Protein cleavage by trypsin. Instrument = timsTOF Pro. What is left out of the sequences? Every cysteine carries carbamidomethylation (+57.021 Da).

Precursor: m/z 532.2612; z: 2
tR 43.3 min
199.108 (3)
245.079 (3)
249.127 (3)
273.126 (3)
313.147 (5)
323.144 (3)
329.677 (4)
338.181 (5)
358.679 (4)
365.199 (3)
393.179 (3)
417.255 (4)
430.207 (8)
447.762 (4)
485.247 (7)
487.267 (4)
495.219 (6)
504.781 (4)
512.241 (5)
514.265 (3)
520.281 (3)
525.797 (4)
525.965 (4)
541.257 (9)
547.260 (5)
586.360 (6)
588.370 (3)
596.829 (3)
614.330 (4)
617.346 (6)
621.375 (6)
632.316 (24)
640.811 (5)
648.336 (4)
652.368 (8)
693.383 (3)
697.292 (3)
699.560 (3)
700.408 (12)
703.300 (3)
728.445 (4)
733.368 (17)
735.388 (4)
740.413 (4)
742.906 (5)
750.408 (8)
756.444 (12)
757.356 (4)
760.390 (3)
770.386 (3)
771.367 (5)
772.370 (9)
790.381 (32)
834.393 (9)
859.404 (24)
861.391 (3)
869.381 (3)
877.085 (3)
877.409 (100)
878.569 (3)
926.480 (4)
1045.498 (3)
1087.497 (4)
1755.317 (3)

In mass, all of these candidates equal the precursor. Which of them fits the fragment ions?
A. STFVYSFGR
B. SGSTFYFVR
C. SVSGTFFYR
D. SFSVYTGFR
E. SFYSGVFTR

Chosen: C (SVSGTFFYR).

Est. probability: 0.99
Interpreted peaks: 338.181 y2, 485.247 y3, 632.316 y4, 733.368 y5, 790.381 y6, 877.409 y7, 772.370 y6-H2O, 859.404 y7-H2O, 430.207 y7-H2O^2, 313.147 b4-H2O